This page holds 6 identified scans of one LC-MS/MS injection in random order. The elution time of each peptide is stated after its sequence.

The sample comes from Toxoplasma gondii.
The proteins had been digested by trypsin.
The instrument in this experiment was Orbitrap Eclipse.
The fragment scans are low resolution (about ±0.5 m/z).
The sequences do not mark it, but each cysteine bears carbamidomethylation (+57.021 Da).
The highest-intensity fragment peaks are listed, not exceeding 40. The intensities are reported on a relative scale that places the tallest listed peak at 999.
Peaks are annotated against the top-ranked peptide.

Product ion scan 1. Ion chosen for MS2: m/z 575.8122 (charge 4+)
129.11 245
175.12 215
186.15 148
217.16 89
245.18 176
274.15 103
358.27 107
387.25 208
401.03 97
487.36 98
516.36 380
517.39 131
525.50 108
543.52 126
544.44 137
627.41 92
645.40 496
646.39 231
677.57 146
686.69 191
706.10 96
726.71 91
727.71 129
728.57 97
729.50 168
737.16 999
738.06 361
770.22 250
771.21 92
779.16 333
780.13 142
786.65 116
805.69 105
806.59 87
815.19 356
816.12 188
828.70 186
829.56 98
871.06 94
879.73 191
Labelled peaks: y13++ 737.16, y5 645.40, y4 516.36, y15++ 815.19, b15++ 779.16, y5 M+1 646.39, y1 175.12, y3 387.25, y12++ 686.69, y16++ 879.73, b16++ or b8 828.70, b7 729.50, b2 186.15, y12-H2O++ 677.57, y4 M+1 517.39, b5 543.52, y14++ 786.65, y2 274.15, y5-H2O 627.41
Possible identities:
1. GKPFIEGVTERPGTSVEELVR - high, 99%
Elution time: 62.8 minutes

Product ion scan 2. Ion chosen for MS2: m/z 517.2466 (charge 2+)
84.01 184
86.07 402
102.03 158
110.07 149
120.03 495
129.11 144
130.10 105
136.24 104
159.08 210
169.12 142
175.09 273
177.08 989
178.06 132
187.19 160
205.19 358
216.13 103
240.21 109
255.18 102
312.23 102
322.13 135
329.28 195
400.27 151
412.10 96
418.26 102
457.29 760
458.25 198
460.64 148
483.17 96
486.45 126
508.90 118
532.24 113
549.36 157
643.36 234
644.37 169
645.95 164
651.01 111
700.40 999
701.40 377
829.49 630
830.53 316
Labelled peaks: y7 700.40, a2 177.08, y5 457.29, y8 829.49, imm F 120.03, y7 M+1 701.40, b2 205.19, y8 M+1 830.53, y1 175.09, y6 643.36, imm W 159.08, y5 M+1 458.25, y3 329.28, b2-H2O 187.19, y4 400.27, y6++ 322.13, y3-NH3 312.23, y2-NH3 255.18
Possible identities:
1. GFEGWGAGPR - high, 99%
Elution time: 41.5 minutes

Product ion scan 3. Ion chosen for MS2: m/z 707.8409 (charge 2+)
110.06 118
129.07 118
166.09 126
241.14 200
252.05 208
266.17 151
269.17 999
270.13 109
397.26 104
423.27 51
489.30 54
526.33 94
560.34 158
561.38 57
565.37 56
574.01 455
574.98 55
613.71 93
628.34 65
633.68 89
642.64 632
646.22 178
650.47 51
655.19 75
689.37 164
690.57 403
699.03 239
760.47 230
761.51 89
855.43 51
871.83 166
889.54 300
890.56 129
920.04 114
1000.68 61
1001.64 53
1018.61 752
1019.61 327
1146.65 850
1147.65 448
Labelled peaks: b2 269.17, y10 1146.65, y9 1018.61, y11++ 642.64, y10++ 574.01, y10 M+1 1147.65, y9 M+1 1019.61, y8 889.54, precursor-H2O++ 699.03, y7 760.47, a2 241.14, y6 689.37, y5 560.34, y8 M+1 890.56, imm H 110.06, b3 397.26, b4 526.33, y7 M+1 761.51, b5 655.19, y9-H2O 1000.68, y5 M+1 561.38, y4 489.30, b7 855.43
Possible identities:
1. MHKEEAEALNSR - high, 99%
Elution time: 13.3 minutes

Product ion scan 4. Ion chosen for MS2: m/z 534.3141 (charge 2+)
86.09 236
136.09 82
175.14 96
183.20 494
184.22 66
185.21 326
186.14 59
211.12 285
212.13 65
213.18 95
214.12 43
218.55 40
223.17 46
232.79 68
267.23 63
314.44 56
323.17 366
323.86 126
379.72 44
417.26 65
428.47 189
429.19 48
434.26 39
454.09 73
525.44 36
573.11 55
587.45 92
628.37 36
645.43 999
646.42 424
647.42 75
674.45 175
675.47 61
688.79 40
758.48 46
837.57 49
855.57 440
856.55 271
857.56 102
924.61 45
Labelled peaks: y6 645.43, y8 855.57, y6 M+1 646.42, y6++ 323.17, a2 185.21, y8 M+1 856.55, y8++ 428.47, y1 175.14, b2 213.18, y4-NH3 417.26, y8-H2O 837.57, y7 758.48, y7++ 379.72, y4 434.26, precursor-H2O++ 525.44, y6-NH3 628.37
Possible identities:
1. LVPLPNTSAR - high, 99%
Elution time: 36.9 minutes

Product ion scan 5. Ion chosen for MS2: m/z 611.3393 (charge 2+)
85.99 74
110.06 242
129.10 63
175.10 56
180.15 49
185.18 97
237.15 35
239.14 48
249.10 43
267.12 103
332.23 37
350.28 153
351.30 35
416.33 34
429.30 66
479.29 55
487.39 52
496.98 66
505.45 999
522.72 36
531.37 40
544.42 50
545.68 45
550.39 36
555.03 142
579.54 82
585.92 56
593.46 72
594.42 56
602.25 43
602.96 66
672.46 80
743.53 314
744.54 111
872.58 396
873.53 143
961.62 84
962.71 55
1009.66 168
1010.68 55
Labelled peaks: y8++ 505.45, y7 872.58, y6 743.53, imm H 110.06, y8 1009.66, b3 350.28, y7 M+1 873.53, y9++ 555.03, y6 M+1 744.54, a2 185.18, y5 672.46, y1 175.10, y8 M+1 1010.68, b4 479.29, y4 544.42, b3-H2O 332.23, b5 550.39, b3 M+1 351.30, y3 416.33
Possible identities:
1. LVHEAQQLQR - high, 99%
Elution time: 15.8 minutes

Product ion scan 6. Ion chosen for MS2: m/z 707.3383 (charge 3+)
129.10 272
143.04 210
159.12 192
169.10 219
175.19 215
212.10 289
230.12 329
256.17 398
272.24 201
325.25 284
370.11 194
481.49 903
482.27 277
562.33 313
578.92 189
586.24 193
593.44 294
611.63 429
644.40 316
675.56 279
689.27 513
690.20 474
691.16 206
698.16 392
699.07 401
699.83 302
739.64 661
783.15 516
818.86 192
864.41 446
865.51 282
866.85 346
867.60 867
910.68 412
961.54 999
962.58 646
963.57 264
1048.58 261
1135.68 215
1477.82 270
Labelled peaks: y9 961.54, y9++ 481.49, y15++ 739.64, y9 M+1 962.58, y16++ 783.15, y8 864.41, y12++ 611.63, y19++ 910.68, y18++ 866.85, b3 230.12, y5 593.44, b3-H2O 212.10, y8 M+1 865.51, y15 1477.82, y10 1048.58, y11 1135.68, y1 175.19, b2 143.04, y2 272.24, b5-H2O 370.11, y17++ 818.86
Possible identities:
1. AASASPASPASSSSPPSSPHSPR - high, 99%
Elution time: 17.4 minutes